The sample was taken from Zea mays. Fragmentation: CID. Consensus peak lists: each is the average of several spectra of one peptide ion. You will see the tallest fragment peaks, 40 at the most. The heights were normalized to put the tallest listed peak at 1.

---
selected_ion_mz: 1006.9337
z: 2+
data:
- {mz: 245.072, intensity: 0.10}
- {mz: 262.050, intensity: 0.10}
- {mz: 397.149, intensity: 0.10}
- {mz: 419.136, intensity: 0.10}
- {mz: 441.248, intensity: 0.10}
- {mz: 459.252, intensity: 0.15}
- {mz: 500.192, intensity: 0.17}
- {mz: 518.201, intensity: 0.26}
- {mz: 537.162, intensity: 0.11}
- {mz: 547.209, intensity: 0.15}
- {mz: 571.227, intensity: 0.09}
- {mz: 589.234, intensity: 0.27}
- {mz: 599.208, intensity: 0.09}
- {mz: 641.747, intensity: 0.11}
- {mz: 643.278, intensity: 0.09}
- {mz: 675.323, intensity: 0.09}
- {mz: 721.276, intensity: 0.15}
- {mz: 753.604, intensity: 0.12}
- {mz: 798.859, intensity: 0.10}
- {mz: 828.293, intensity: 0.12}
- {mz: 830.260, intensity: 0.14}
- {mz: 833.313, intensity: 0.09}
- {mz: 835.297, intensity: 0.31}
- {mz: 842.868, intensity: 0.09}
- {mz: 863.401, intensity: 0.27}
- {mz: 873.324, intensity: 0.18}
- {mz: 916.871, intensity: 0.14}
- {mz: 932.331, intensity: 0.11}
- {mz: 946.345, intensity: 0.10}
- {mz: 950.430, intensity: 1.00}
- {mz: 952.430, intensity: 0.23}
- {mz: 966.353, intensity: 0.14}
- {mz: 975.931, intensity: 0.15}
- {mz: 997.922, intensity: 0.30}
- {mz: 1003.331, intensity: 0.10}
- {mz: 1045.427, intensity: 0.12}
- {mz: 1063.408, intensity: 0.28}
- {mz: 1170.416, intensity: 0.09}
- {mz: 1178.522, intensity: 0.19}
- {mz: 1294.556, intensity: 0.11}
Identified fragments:
459.252 y4
675.323 y6 +SE
863.401 y8 +ST
950.430 y9 +S
1178.522 y11 +EV
245.072 b2 +DE
419.136 b4 +SS
518.201 b5 +V
589.234 b6 +A
835.297 b8 +MD
1063.408 b10 +EV
441.248 y4-H2O
500.192 b5-H2O
571.227 b6-H2O
946.345 b9-H2O
997.922 precursor-H2O^2
Call: DESSVAMDEVSSTSEQPSK [99%]
Mods: none
Elemental formula: C79H129N21O38S
Calculated mass: 2011.8528 Da
Cleavages seen: 9 of 18
Order not shown by the fragments: D1-E2, M7-D8, E9-V10, S12-T13, S14-E15, Q16-K19